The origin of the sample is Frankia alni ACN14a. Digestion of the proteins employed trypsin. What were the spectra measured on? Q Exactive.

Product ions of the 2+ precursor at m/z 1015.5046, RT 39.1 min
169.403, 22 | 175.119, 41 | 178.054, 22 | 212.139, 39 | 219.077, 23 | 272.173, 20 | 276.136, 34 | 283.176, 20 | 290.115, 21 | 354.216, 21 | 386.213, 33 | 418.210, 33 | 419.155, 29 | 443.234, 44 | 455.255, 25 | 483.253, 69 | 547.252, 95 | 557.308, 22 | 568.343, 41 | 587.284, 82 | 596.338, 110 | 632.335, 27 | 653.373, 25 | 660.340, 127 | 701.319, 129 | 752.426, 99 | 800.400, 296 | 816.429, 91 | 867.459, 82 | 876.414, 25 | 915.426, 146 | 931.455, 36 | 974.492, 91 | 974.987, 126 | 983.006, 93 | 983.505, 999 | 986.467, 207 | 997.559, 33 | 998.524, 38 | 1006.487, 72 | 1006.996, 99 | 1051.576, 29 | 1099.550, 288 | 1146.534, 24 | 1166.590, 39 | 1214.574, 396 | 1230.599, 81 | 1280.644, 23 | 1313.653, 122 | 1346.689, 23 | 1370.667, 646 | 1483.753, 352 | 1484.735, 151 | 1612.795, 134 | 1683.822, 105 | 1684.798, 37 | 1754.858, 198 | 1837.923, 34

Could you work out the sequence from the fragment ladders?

With a charge of 2+, the precursor at m/z 1015.5046 amounts to 2028.995 Da as a neutral molecule.

y ions: C-terminus first, starting mass water plus a proton (19.018):
y1 175.119: +156.101 = R
y ion 386.213: +211.094 = a gap consistent with N + P
y ion 443.234: +57.021 = G
y ion 587.284: +144.050 = a gap consistent with G + S
y ion 701.319: +114.035 = N
y ion 800.400: +99.081 = V
y ion 915.426: +115.026 = D
y ion 986.467: +71.041 = A
y ion 1099.550: +113.083 = L/I
y ion 1214.574: +115.024 = D
y ion 1313.653: +99.079 = V
y ion 1370.667: +57.014 = G
y ion 1483.753: +113.086 = L/I
y ion 1612.795: +129.042 = E
y ion 1683.822: +71.027 = A
y ion 1754.858: +71.036 = A
Spacing between the final y ion and MH+: 275.14 = a gap consistent with F + K, or F + Q, or K + M(+15.99)

b ions in order from the N-terminus, measured from a proton (1.007):
b2 276.136: +275.129 = a gap consistent with F + Q, or K + M(+15.99)
b4 418.210: +142.074 = perhaps A + A
b5 547.252: +129.042 = E
b6 660.340: +113.088 = L/I
b ion 816.429: +156.089 = a gap consistent with R, or G + V
b ion 931.455: +115.026 = D
b ion 1230.599: +299.144 = a gap consistent with L/I + W

That gives [275.129 Da]AAELGVDLADVN[144.050 Da]G[211.094 Da]R; these steps do not settle the rest. Read L as L or I.

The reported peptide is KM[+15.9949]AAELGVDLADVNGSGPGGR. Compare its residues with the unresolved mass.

The gap of 275.129 is KM[+15.9949], calculated 275.130.
The gap of 144.050 is GS, calculated 144.053.
The gap of 211.094 is PGG, calculated 211.096.
Its calculated mass is 2028.990 Da, and the precursor gives 2028.995.

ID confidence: 0.99
Labelled peaks: 983.505 -> prec-CH4SO++; 1370.667 -> y(15)+; 1214.574 -> y(13)+; 1483.753 -> y(16)+; 800.400 -> y(9)+; 1099.550 -> y(12)+; 986.467 -> y(11)+; 1754.858 -> y(19)+; 915.426 -> y(10)+; 1612.795 -> y(17)+; 701.319 -> y(8)+; 660.340 -> b(6)+; 1313.653 -> y(14)+; 596.338 -> b(6)-CH4SO+; 1683.822 -> y(18)+; 1006.996 -> prec-NH3++; 752.426 -> b(8)-CH4SO+; 547.252 -> b(5)+; 816.429 -> b(8)+; 587.284 -> y(7)+; 867.459 -> b(9)-CH4SO+; 1230.599 -> b(12)+; 1006.487 -> prec-H2O++; 483.253 -> b(5)-CH4SO+; 443.234 -> y(5)+; 175.119 -> y(1)+; 212.139 -> b(2)-CH4SO+; 931.455 -> b(9)+; 276.136 -> b(2)+; 386.213 -> y(4)+; 418.210 -> b(4)+; 1051.576 -> b(11)-CH4SO+; 219.077 -> int M[+15.9949]A; 354.216 -> b(4)-CH4SO+; 290.115 -> int M[+15.9949]AA; 283.176 -> b(3)-CH4SO+